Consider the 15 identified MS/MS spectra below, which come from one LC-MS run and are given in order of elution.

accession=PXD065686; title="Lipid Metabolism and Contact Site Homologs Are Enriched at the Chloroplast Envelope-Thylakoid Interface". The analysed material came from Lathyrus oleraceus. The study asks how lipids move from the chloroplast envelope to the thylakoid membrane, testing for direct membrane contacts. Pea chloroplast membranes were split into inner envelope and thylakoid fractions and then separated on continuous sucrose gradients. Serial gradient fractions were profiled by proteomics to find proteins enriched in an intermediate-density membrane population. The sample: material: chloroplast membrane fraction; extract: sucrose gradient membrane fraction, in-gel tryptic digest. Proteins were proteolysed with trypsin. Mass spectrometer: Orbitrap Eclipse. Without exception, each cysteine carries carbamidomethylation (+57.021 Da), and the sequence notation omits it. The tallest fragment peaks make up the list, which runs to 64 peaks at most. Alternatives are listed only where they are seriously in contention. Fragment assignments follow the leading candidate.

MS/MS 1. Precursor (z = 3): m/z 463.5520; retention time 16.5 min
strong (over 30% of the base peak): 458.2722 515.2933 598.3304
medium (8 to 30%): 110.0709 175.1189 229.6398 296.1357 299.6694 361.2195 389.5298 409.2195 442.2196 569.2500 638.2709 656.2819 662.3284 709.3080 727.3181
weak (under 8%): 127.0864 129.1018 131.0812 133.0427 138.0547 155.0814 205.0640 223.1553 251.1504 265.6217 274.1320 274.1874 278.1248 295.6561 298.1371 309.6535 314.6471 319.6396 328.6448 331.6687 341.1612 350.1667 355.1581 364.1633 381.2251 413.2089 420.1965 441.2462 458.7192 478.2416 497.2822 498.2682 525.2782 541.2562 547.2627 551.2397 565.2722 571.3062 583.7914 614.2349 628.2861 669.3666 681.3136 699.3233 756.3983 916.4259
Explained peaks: 175.1189 is y1 +R, 274.1874 is y2 +V, 361.2195 is y3 +S, 458.2722 is y4 +P, 229.6398 is y4^2, 515.2933 is y5 +G, 662.3284 is y6 +M[Oxidation], 331.6687 is y6^2, 547.2627 is y10^2, 296.1357 is b3 +SAH, 409.2195 is b4 +I, 569.2500 is b5 +C, 656.2819 is b6 +S, 328.6448 is b6^2, 727.3181 is b7 +A, 364.1633 is b7^2, 441.2462 is y4-17, 497.2822 is y5-18, 498.2682 is y5-17, 598.3304 is y6-64, 299.6694 is y6-64^2, 669.3666 is y7-64, 756.3983 is y8-64, 916.4259 is y9-64, 278.1248 is b3-18, 551.2397 is b5-18, 638.2709 is b6-18, 319.6396 is b6-18^2, 709.3080 is b7-18, 355.1581 is b7-18^2, 131.0812 is a2, 381.2251 is a4, 541.2562 is a5, 628.2861 is a6, 699.3233 is a7, 442.2196 is parent-64^3, 127.0864 is GP-28 internal, 155.0814 is GP internal, 205.0640 is M[Oxidation]G internal, 223.1553 is HI-28 internal, 251.1504 is HI internal, 110.0709 is immonium H, 133.0427 is immonium C(cam)
Putative peptide: SAHICSAM[Oxidation]GPSVR
Confidence: high
Calculated monoisotopic mass: 1387.6337 Da
Matched intensity: 85%
Cleavages seen: 10 of 12
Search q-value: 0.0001
Protein's organism: Pisum sativum

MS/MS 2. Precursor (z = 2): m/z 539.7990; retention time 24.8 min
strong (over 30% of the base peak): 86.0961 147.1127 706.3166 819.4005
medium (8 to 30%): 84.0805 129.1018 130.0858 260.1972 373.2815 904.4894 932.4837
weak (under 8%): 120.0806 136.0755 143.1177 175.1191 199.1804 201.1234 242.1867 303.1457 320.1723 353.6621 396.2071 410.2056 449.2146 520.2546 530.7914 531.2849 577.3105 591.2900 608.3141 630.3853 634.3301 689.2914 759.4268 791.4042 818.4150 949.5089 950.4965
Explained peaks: 147.1127 is y1 +K, 260.1972 is y2 +I, 373.2815 is y3 +I, 630.3853 is y6 +AAD, 759.4268 is y7 +E, 320.1723 is b2 +YR, 449.2146 is b3 +E, 520.2546 is b4 +A, 591.2900 is b5 +A, 706.3166 is b6 +D, 353.6621 is b6^2, 819.4005 is b7 +I, 410.2056 is b7^2, 932.4837 is b8 +I, 129.1018 is y1-18, 130.0858 is y1-17, 242.1867 is y2-18, 303.1457 is b2-17, 689.2914 is b6-17, 791.4042 is a7, 904.4894 is a8, 530.7914 is parent-18^2, 531.2849 is parent-17^2, 84.0805 is immonium K-17, 86.0961 is immonium L/I, 136.0755 is immonium Y
Putative peptide: YREAADIIK
Confidence: high
Calculated monoisotopic mass: 1077.5819 Da
Matched intensity: 95%
Cleavages seen: 7 of 8
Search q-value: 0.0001

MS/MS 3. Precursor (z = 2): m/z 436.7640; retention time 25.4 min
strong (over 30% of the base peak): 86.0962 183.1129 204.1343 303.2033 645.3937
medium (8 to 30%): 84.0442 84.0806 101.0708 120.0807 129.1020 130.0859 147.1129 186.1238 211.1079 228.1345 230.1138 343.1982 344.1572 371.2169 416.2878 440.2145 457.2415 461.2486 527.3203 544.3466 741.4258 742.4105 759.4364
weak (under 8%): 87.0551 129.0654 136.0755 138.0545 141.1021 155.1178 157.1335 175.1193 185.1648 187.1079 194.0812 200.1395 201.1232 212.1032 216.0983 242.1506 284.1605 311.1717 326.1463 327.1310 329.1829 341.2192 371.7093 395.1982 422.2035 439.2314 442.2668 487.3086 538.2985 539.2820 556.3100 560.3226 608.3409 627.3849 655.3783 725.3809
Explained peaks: 147.1129 is y1 +K, 204.1343 is y2 +G, 303.2033 is y3 +V, 416.2878 is y4 +L, 544.3466 is y5 +Q, 645.3937 is y6 +T, 759.4364 is y7 +N, 228.1345 is b2 +LN, 329.1829 is b3 +T, 457.2415 is b4 +Q, 129.1020 is y1-18, 130.0859 is y1-17, 186.1238 is y2-18, 187.1079 is y2-17, 527.3203 is y5-17, 627.3849 is y6-18, 741.4258 is y7-18, 742.4105 is y7-17, 371.2169 is y7-18^2, 371.7093 is y7-17^2, 211.1079 is b2-17, 311.1717 is b3-18, 439.2314 is b4-18, 440.2145 is b4-17, 200.1395 is a2, 212.1032 is TQ-18 internal, 216.0983 is NT internal, 230.1138 is TQ internal, 242.1506 is QL internal, 326.1463 is NTQ-18 internal, 341.2192 is QLV internal, 343.1982 is TQL internal, 344.1572 is NTQ internal, 442.2668 is TQLV internal, 84.0442 is immonium Q-17, 84.0806 is immonium K-17, 86.0962 is immonium L/I, 87.0551 is immonium N, 101.0708 is immonium Q
Putative peptide: LNTQLVGK
Confidence: high
Calculated monoisotopic mass: 871.5127 Da
Matched intensity: 80%
Cleavages seen: 7 of 7
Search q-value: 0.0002
Protein's organism: Pisum sativum

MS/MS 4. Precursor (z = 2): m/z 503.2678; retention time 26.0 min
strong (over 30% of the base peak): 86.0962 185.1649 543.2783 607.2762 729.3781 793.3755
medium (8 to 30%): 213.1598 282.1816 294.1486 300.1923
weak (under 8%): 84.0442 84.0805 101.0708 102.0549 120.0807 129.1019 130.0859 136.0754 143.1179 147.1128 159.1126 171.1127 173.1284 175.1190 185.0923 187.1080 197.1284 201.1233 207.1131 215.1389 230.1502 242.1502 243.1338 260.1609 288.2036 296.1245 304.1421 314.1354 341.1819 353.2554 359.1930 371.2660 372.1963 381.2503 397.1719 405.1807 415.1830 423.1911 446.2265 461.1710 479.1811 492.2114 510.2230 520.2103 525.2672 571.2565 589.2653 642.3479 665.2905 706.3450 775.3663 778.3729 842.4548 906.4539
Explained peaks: 147.1128 is y1 +K, 294.1486 is y2 +M[Oxidation], 423.1911 is y3 +E, 510.2230 is y4 +S, 607.2762 is y5 +P, 304.1421 is y5^2, 706.3450 is y6 +V, 793.3755 is y7 +S, 906.4539 is y8 +I, 213.1598 is b2 +VI, 300.1923 is b3 +S, 129.1019 is y1-18, 130.0859 is y1-17, 230.1502 is y2-64, 359.1930 is y3-64, 405.1807 is y3-18, 446.2265 is y4-64, 492.2114 is y4-18, 543.2783 is y5-64, 589.2653 is y5-18, 642.3479 is y6-64, 729.3781 is y7-64, 775.3663 is y7-18, 282.1816 is b3-18, 381.2503 is b4-18, 185.1649 is a2, 159.1126 is SV-28 internal, 173.1284 is IS-28 internal, 185.0923 is PS internal, 187.1080 is SV internal, 197.1284 is VP internal, 201.1233 is IS internal, 296.1245 is PSE-18 internal, 314.1354 is PSE internal, 461.1710 is PSEM[Oxidation] internal, 84.0442 is immonium E-18, 84.0805 is immonium K-17, 86.0962 is immonium L/I, 102.0549 is immonium E
Putative peptide: VISVPSEM[Oxidation]K
Confidence: high
Calculated monoisotopic mass: 1004.5212 Da
Matched intensity: 91%
Cleavages seen: 8 of 8
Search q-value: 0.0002
Protein's organism: Pisum sativum

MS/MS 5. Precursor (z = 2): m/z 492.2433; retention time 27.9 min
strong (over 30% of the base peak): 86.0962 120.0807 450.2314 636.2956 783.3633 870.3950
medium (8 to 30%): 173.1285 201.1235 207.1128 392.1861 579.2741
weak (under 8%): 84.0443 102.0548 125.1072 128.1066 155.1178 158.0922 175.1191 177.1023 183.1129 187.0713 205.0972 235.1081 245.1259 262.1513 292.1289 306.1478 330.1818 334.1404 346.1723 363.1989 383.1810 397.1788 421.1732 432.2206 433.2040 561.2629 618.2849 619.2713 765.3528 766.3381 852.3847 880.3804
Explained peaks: 175.1191 is y1 +R, 262.1513 is y2 +S, 363.1989 is y3 +T, 450.2314 is y4 +S, 579.2741 is y5 +E, 636.2956 is y6 +G, 783.3633 is y7 +F, 392.1861 is y7^2, 870.3950 is y8 +S, 201.1235 is b2 +LS, 158.0922 is y1-17, 245.1259 is y2-17, 346.1723 is y3-17, 432.2206 is y4-18, 433.2040 is y4-17, 561.2629 is y5-18, 618.2849 is y6-18, 619.2713 is y6-17, 765.3528 is y7-18, 766.3381 is y7-17, 383.1810 is y7-18^2, 852.3847 is y8-18, 183.1129 is b2-18, 330.1818 is b3-18, 173.1285 is a2, 177.1023 is FG-28 internal, 187.0713 is GE internal, 205.0972 is FG internal, 207.1128 is SF-28 internal, 235.1081 is SF internal, 292.1289 is SFG internal, 334.1404 is FGE internal, 421.1732 is SFGE internal, 84.0443 is immonium E-18, 86.0962 is immonium L/I, 102.0548 is immonium E, 120.0807 is immonium F
Putative peptide: LSFGESTSR
Confidence: high
Calculated monoisotopic mass: 982.4720 Da
Matched intensity: 96%
Cleavages seen: 8 of 8
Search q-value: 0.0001
Protein's organism: Pisum sativum

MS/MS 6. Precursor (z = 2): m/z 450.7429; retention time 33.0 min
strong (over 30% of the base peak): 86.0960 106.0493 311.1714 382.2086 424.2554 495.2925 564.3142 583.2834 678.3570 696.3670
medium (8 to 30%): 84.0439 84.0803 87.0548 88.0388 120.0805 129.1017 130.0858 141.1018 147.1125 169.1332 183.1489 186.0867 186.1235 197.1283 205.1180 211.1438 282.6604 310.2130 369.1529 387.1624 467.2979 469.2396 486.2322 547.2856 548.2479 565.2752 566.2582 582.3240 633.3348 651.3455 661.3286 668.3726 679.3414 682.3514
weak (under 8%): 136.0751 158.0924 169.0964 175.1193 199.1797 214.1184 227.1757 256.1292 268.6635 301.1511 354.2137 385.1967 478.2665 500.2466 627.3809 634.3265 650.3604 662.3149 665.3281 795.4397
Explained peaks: 106.0493 is y1 +S, 205.1180 is y2 +V, 211.1438 is b2 +IP, 310.2130 is b3 +V, 424.2554 is b4 +N, 495.2925 is b5 +A, 582.3240 is b6 +S, 696.3670 is b7 +N, 795.4397 is b8 +V, 88.0388 is y1-18, 301.1511 is y3-18, 478.2665 is b5-17, 564.3142 is b6-18, 678.3570 is b7-18, 679.3414 is b7-17, 183.1489 is a2, 467.2979 is a5, 668.3726 is a7, 158.0924 is NA-28 internal, 169.1332 is PV-28 internal, 186.0867 is NA internal, 186.1235 is VN-28 internal, 197.1283 is PV internal, 214.1184 is VN internal, 311.1714 is PVN internal, 382.2086 is PVNA internal, 387.1624 is NASN internal, 469.2396 is PVNAS internal, 583.2834 is PVNASN internal, 86.0960 is immonium L/I, 87.0548 is immonium N
Putative peptide: IPVNASNVS
Confidence: high
Calculated monoisotopic mass: 899.4712 Da
Matched intensity: 72%
Cleavages seen: 7 of 8
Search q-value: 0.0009
Protein's organism: Pisum sativum

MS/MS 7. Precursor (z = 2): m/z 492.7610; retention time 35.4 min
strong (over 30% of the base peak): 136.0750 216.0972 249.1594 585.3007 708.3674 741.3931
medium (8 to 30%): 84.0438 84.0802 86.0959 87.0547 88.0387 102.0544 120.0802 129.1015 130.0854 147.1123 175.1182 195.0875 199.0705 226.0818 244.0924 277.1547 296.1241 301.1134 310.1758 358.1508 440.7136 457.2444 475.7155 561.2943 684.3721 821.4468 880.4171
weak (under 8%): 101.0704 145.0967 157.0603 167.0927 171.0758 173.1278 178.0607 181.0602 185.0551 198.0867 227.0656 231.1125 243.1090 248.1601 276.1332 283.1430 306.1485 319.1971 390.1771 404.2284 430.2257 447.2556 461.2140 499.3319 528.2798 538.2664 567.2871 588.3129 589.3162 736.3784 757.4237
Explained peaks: 147.1123 is y1 +K, 248.1601 is y2 +T, 319.1971 is y3 +A, 447.2556 is y4 +Q, 561.2943 is y5 +N, 708.3674 is y6 +F, 821.4468 is y7 +L, 277.1547 is b2 +YL, 538.2664 is b4 +FN, 129.1015 is y1-18, 130.0854 is y1-17, 430.2257 is y4-17, 249.1594 is a2, 390.1771 is FNQ internal, 461.2140 is FNQA internal, 84.0438 is immonium Q-17, 84.0802 is immonium K-17, 86.0959 is immonium L/I, 87.0547 is immonium N, 101.0704 is immonium Q, 120.0802 is immonium F, 136.0750 is immonium Y
Putative peptide: YLFNQATK
Confidence: high
Calculated monoisotopic mass: 983.5076 Da
Matched intensity: 49%
Cleavages seen: 7 of 7
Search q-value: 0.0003
Protein's organism: Pisum sativum
Likely co-fragmented peptide: NEGVGAFYK (2+), giving 244.0924 is b2, 301.1134 is b3, 310.1758 is y2, 457.2444 is y3, 528.2798 is y4, 585.3007 is y5, 684.3721 is y6, 741.3931 is y7

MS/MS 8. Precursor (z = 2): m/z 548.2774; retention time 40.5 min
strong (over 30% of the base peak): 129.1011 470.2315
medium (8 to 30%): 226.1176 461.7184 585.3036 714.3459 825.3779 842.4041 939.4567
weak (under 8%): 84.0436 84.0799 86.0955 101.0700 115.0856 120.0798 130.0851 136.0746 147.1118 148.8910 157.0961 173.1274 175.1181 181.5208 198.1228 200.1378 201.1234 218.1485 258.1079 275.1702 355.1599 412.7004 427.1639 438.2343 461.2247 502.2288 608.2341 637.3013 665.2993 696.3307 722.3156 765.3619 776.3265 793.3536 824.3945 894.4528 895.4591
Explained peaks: 147.1118 is y1 +K, 218.1485 is y2 +A, 275.1702 is y3 +G, 438.2343 is y4 +Y, 585.3036 is y5 +F, 714.3459 is y6 +E, 842.4041 is y7 +Q, 939.4567 is y8 +P, 470.2315 is y8^2, 157.0961 is b2 +GV, 130.0851 is y1-17, 200.1378 is y2-18, 201.1234 is y2-17, 696.3307 is y6-18, 824.3945 is y7-18, 825.3779 is y7-17, 412.7004 is y7-18^2, 461.2247 is y8-18^2, 461.7184 is y8-17^2, 129.1011 is a2, 198.1228 is PQ-28 internal, 226.1176 is PQ internal, 258.1079 is QE internal, 355.1599 is PQE internal, 502.2288 is PQEF internal, 722.3156 is PQEFYG internal, 84.0436 is immonium E-18, 84.0799 is immonium K-17, 101.0700 is immonium Q, 120.0798 is immonium F, 136.0746 is immonium Y
Putative peptide: GVPQEFYGAK
Confidence: high
Calculated monoisotopic mass: 1094.5397 Da
Matched intensity: 92%
Cleavages seen: 8 of 9
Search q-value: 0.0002
Protein's organism: Pisum sativum

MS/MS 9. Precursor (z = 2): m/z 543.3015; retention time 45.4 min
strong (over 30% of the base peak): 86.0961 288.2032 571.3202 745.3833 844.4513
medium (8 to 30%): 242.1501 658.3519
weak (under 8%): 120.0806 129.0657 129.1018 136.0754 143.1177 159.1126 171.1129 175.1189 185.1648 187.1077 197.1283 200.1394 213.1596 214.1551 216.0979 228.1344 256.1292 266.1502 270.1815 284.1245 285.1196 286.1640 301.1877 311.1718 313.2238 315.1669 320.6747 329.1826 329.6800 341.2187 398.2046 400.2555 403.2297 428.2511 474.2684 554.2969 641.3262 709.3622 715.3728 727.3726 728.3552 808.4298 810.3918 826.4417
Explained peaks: 175.1189 is y1 +R, 288.2032 is y2 +L, 403.2297 is y3 +D, 474.2684 is y4 +A, 571.3202 is y5 +P, 286.1640 is y5^2, 658.3519 is y6 +S, 329.6800 is y6^2, 745.3833 is y7 +S, 844.4513 is y8 +V, 129.0657 is b2 +AG, 242.1501 is b3 +I, 341.2187 is b4 +V, 428.2511 is b5 +S, 554.2969 is y5-17, 641.3262 is y6-17, 320.6747 is y6-18^2, 727.3726 is y7-18, 728.3552 is y7-17, 826.4417 is y8-18, 214.1551 is a3, 313.2238 is a4, 400.2555 is a5, 143.1177 is GI-28 internal, 159.1126 is VS-28 internal, 171.1129 is GI internal, 185.1648 is IV-28 internal, 187.1077 is VS internal, 213.1596 is IV internal, 256.1292 is SPA internal, 270.1815 is GIV internal, 284.1245 is PAD internal, 86.0961 is immonium L/I
Putative peptide: AGIVSSPADLR
Confidence: high
Calculated monoisotopic mass: 1084.5877 Da
Matched intensity: 91%
Cleavages seen: 9 of 10
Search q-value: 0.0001
Protein's organism: Pisum sativum

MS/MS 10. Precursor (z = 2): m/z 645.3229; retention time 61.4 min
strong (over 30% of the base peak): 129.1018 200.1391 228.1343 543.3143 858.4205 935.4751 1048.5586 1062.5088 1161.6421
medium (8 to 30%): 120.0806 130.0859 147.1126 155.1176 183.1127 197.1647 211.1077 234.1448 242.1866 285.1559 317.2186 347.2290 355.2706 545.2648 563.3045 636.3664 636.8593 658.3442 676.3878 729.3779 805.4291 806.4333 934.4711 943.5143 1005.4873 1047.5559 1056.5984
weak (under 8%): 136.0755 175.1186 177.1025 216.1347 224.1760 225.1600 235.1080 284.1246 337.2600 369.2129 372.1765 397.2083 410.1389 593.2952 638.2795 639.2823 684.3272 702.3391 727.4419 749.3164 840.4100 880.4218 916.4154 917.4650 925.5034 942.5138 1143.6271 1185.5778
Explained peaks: 147.1126 is y1 +K, 317.2186 is y3 +GI, 543.3143 is y5 +PE, 658.3442 is y6 +D, 729.3779 is y7 +A, 858.4205 is y8 +E, 1005.4873 is y9 +F, 1062.5088 is y10 +G, 228.1343 is b2 +NL, 285.1559 is b3 +G, 129.1018 is y1-18, 130.0859 is y1-17, 840.4100 is y8-18, 211.1077 is b2-17, 200.1391 is a2, 284.1246 is ADP internal, 397.2083 is PEGI internal, 120.0806 is immonium F
Putative peptide: NLGFEADPEGIK
Confidence: high
Calculated monoisotopic mass: 1288.6299 Da
Matched intensity: 50%
Cleavages seen: 8 of 11
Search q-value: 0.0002
Protein's organism: Pisum sativum
Likely co-fragmented peptide: KLIEELSELSK (2+), giving 234.1448 is y2, 242.1866 is b2, 347.2290 is y3, 355.2706 is b3, 563.3045 is y5, 676.3878 is y6, 805.4291 is y7, 934.4711 is y8, 942.5138 is b8, 1047.5559 is y9

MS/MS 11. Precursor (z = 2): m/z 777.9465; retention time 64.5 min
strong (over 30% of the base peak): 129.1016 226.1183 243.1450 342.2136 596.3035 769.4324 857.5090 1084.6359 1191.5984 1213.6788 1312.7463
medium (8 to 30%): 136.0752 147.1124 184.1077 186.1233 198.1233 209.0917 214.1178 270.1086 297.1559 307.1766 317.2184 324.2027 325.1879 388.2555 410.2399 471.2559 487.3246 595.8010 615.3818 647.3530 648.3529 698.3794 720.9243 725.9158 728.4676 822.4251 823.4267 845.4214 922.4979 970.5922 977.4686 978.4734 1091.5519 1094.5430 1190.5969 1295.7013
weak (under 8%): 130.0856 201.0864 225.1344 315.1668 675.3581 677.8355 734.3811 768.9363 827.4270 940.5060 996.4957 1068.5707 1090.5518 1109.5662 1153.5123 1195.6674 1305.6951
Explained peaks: 147.1124 is y1 +K, 317.2184 is y3 +GL, 388.2555 is y4 +A, 487.3246 is y5 +V, 615.3818 is y6 +Q, 728.4676 is y7 +L, 857.5090 is y8 +E, 970.5922 is y9 +L, 1084.6359 is y10 +N, 1213.6788 is y11 +E, 1312.7463 is y12 +V, 720.9243 is y13^2 +K, 243.1450 is b2 +NK, 342.2136 is b3 +V, 471.2559 is b4 +E, 698.3794 is b6 +NL, 827.4270 is b7 +E, 940.5060 is b8 +L, 1068.5707 is b9 +Q, 1295.7013 is b12 +VAG, 648.3529 is b12^2, 129.1016 is y1-18, 130.0856 is y1-17, 1195.6674 is y11-18, 225.1344 is b2-18, 226.1183 is b2-17, 324.2027 is b3-18, 325.1879 is b3-17, 922.4979 is b8-18, 768.9363 is parent-18^2, 769.4324 is parent-17^2
Putative peptide: NKVENLELQVAGLK
Confidence: high
Calculated monoisotopic mass: 1553.8777 Da
Matched intensity: 63%
Cleavages seen: 13 of 13
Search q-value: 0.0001
Protein's organism: Pisum sativum

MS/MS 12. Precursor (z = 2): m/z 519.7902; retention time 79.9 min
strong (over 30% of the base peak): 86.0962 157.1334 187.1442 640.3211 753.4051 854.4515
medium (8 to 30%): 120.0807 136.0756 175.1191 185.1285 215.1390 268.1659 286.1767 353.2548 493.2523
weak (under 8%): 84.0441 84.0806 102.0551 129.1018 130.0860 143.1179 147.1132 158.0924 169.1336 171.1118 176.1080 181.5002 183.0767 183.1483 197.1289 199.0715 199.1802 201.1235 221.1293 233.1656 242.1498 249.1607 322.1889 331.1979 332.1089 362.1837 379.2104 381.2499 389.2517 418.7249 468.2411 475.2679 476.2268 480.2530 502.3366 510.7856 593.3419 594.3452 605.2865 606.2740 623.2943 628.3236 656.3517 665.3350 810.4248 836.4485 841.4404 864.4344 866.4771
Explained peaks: 175.1191 is y1 +R, 322.1889 is y2 +F, 379.2104 is y3 +G, 493.2523 is y4 +N, 640.3211 is y5 +F, 753.4051 is y6 +I, 854.4515 is y7 +T, 185.1285 is b2 +AL, 286.1767 is b3 +T, 158.0924 is y1-17, 362.1837 is y3-17, 476.2268 is y4-17, 623.2943 is y5-17, 836.4485 is y7-18, 418.7249 is y7-18^2, 475.2679 is y8-18^2, 268.1659 is b3-18, 381.2499 is b4-18, 157.1334 is a2, 510.7856 is parent-18^2, 187.1442 is LT-28 internal, 197.1289 is LT-18 internal, 215.1390 is LT internal, 86.0962 is immonium L/I, 120.0807 is immonium F
Putative peptide: ALTIFNGFR
Confidence: high
Calculated monoisotopic mass: 1037.5658 Da
Matched intensity: 78%
Cleavages seen: 7 of 8
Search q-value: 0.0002
Protein's organism: Pisum sativum

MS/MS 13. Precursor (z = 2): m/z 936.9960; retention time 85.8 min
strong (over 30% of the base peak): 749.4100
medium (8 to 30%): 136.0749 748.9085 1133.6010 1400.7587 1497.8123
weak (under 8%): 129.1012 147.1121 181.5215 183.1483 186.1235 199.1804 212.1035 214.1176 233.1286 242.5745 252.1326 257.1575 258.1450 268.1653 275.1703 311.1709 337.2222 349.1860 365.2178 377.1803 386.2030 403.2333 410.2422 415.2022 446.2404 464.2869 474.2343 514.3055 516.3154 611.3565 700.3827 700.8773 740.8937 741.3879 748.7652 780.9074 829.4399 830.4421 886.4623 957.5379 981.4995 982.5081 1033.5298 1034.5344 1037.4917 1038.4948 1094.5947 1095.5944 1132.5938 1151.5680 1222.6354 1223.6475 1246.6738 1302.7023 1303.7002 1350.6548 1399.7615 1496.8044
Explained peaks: 147.1121 is y1 +K, 275.1703 is y2 +Q, 403.2333 is y3 +Q, 516.3154 is y4 +L, 829.4399 is y7 +PTD, 886.4623 is y8 +G, 1033.5298 is y9 +F, 1132.5938 is y10 +V, 1302.7023 is y12 +GI, 1399.7615 is y13 +P, 700.3827 is y13^2, 1496.8044 is y14 +P, 748.9085 is y14^2, 830.4421 is y15^2 +Y, 214.1176 is b3 +GGV, 377.1803 is b4 +Y, 474.2343 is b5 +P, 741.3879 is b8 +PGI, 129.1012 is y1-18, 258.1450 is y2-17, 386.2030 is y3-17, 186.1235 is a3, 349.1860 is a4, 446.2404 is a5, 252.1326 is PPG internal, 268.1653 is PGI internal, 365.2178 is PPGI internal, 464.2869 is PPGIV internal, 514.3055 is PGIVF internal, 611.3565 is PPGIVF internal, 136.0749 is immonium Y
Putative peptide: GGVYPPGIVFGPTDLQQK
Confidence: high
Calculated monoisotopic mass: 1871.9781 Da
Matched intensity: 37%
Cleavages seen: 12 of 17
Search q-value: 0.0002

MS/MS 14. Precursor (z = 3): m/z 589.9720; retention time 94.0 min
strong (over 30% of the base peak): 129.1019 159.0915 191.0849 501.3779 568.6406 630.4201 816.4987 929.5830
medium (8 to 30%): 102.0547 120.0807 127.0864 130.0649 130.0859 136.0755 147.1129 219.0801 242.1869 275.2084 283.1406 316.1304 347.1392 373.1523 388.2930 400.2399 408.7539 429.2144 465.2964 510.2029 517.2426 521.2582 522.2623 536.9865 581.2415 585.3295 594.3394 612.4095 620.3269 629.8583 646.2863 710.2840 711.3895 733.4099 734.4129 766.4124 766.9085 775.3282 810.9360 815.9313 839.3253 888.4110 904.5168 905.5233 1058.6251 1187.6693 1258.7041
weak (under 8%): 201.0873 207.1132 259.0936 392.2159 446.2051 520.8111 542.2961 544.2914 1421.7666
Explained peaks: 147.1129 is y1 +K, 275.2084 is y2 +K, 388.2930 is y3 +L, 501.3779 is y4 +L, 630.4201 is y5 +E, 816.4987 is y6 +W, 408.7539 is y6^2, 929.5830 is y7 +L, 465.2964 is y7^2, 1058.6251 is y8 +E, 1187.6693 is y9 +E, 594.3394 is y9^2, 1258.7041 is y10 +A, 629.8583 is y10^2, 1421.7666 is y11 +Y, 711.3895 is y11^2, 810.9360 is y13^2 +AQ, 219.0801 is b2 +M[Oxidation]A, 347.1392 is b3 +Q, 510.2029 is b4 +Y, 581.2415 is b5 +A, 710.2840 is b6 +E, 839.3253 is b7 +E, 129.1019 is y1-18, 130.0859 is y1-17, 612.4095 is y5-18, 400.2399 is y6-17^2, 520.8111 is y8-18^2, 585.3295 is y9-18^2, 766.4124 is y12-18^2, 766.9085 is y12-17^2, 283.1406 is b3-64, 446.2051 is b4-64, 517.2426 is b5-64, 646.2863 is b6-64, 775.3282 is b7-64, 888.4110 is b8-64, 191.0849 is a2, 568.6406 is parent-64^3, 201.0873 is AE internal, 242.1869 is LK internal, 259.0936 is EE internal, 316.1304 is WE internal, 429.2144 is ELW internal, 542.2961 is LWEL internal, 102.0547 is immonium E, 136.0755 is immonium Y, 159.0915 is immonium W
Putative peptide: M[Oxidation]AQYAEELWELLKK
Confidence: high
Calculated monoisotopic mass: 1766.8913 Da
Matched intensity: 84%
Cleavages seen: 13 of 13
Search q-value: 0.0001
Likely co-fragmented peptide: VGTETLLM[Oxidation]GILVEGTSK (3+), giving 392.2159 is y4, 521.2582 is y5, 620.3269 is y6, 733.4099 is y7

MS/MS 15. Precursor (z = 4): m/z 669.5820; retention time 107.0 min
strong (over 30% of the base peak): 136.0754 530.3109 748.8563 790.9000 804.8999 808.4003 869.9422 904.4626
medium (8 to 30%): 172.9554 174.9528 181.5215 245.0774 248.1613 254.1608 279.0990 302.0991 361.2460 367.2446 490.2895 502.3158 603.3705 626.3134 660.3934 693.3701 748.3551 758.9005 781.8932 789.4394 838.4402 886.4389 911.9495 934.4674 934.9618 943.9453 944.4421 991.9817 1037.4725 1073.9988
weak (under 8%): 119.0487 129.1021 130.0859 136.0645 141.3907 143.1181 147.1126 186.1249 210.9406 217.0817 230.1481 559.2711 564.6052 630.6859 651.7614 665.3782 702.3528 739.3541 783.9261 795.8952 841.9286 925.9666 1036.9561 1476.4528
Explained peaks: 147.1126 is y1 +K, 248.1613 is y2 +T, 361.2460 is y3 +I, 490.2895 is y4 +E, 603.3705 is y5 +L, 660.3934 is y6 +G, 789.4394 is y7 +E, 904.4626 is y8 +D, 790.9000 is y13^2, 869.9422 is y15^2 +GT, 934.4674 is y16^2 +E, 991.9817 is y17^2 +D, 254.1608 is b2 +RP, 367.2446 is b3 +I, 530.3109 is b4 +Y, 693.3701 is b5 +Y, 808.4003 is b6 +D, 626.3134 is b10^2, 748.3551 is b12^2 +PM[Oxidation], 804.8999 is b13^2 +L, 886.4389 is b14^2 +Y, 943.9453 is b15^2 +D, 129.1021 is y1-18, 130.0859 is y1-17, 230.1481 is y2-18, 781.8932 is y13-18^2, 739.3541 is b12-18^2, 795.8952 is b13-18^2, 502.3158 is a4, 665.3782 is a5, 217.0817 is DE-28 internal, 245.0774 is DE internal, 279.0990 is YD internal, 302.0991 is DEG internal, 136.0754 is immonium Y, 748.8563 is b12^2 M+1, 934.9618 is y16^2 M+1, 944.4421 is b15^2 M+1
Putative peptide: RPIYYDEGTRPM[Oxidation]LYDEGLEITK
Confidence: high
Calculated monoisotopic mass: 2674.2949 Da
Matched intensity: 79%
Cleavages seen: 18 of 21
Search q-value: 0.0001
Protein's organism: Pisum sativum